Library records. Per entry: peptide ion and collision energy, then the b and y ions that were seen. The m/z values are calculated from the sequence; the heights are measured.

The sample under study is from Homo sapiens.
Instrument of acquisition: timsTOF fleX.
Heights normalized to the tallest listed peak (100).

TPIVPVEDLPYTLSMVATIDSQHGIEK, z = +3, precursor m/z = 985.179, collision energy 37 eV
312.192: 65 b3
411.260: 94 b4
446.261: 81 y4
583.320: 100 y5
798.410: 84 y7
964.535: 44 b9
1272.139: 85 y23²⁺
1321.673: 47 y24²⁺

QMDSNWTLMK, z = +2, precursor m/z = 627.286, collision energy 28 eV
260.106: 46 b2
278.153: 55 y2
391.237: 100 y3
492.285: 40 y4
576.208: 17 b5
678.364: 54 y5
792.407: 89 y6
879.439: 57 y7
994.466: 43 y8
1125.507: 42 y9

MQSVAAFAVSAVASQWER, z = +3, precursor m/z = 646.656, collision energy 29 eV
490.241: 42 y3
618.299: 23 y4
705.331: 59 y5
735.349: 40 b7
776.369: 100 y6
806.387: 36 b8
875.437: 32 y7
946.474: 20 y8
1033.506: 10 y9

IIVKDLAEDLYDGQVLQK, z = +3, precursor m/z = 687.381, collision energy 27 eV
275.171: 43 y2
388.255: 48 y3
454.339: 30 b4
475.751: 100 y8²⁺
487.324: 31 y4
499.282: 41 b9²⁺
532.293: 56 y9²⁺
555.824: 71 b10²⁺
589.806: 8 y10²⁺
615.382: 13 y5
637.356: 41 b11²⁺
672.404: 69 y6
682.450: 19 b6
694.869: 42 b12²⁺
753.487: 30 b7
787.409: 35 b14²⁺
787.431: 79 y7
836.943: 38 b15²⁺
867.949: 64 y15²⁺
882.529: 38 b8
893.485: 82 b16²⁺
917.483: 45 y16²⁺
950.494: 36 y8
957.515: 12 b17²⁺
997.556: 45 b9
1110.641: 52 b10

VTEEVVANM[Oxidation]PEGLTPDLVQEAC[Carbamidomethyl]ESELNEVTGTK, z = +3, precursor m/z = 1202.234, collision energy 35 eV
305.182: 47 y3
406.230: 100 y4
634.341: 73 y6
657.345: 45 b6
748.384: 48 y7
783.851: 46 y14²⁺
842.425: 71 b8
847.881: 29 y15²⁺
861.468: 20 y8
989.461: 50 b9
990.510: 41 y9
1059.997: 52 y19²⁺
1110.521: 46 y20²⁺
1308.621: 45 y24²⁺
1382.139: 71 y25²⁺
1474.679: 94 y27²⁺
1486.709: 39 b14

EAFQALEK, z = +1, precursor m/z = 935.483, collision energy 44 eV
348.155: 58 b3
460.277: 55 y4
547.251: 71 b5
588.335: 100 y5
660.335: 61 b6
735.404: 26 y6
806.441: 8 y7

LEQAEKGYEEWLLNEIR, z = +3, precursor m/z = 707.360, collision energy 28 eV
288.203: 40 y2
379.232: 43 y6²⁺
417.246: 24 y3
472.272: 32 y7²⁺
524.751: 45 b9²⁺
531.289: 100 y4
589.272: 72 b10²⁺
644.373: 62 y5
682.312: 32 b11²⁺
738.854: 59 b12²⁺
757.457: 63 y6
795.396: 34 b13²⁺
875.444: 28 y14²⁺
939.473: 48 y15²⁺
943.536: 29 y7
1003.995: 29 y16²⁺
1048.495: 23 b9
1072.579: 27 y8
1177.537: 14 b10
1363.616: 19 b11
1421.706: 23 y11
1476.701: 21 b12

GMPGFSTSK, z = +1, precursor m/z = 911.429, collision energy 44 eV
422.225: 44 y4
490.212: 38 b5
577.244: 44 b6
723.367: 100 y7
765.324: 31 b8
854.408: 59 y8

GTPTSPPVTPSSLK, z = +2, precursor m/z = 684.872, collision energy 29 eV
444.209: 71 b5
531.314: 46 y5
632.361: 43 y6
828.483: 76 y8
838.430: 65 b9
925.535: 58 y9
1012.567: 100 y10
1113.615: 69 y11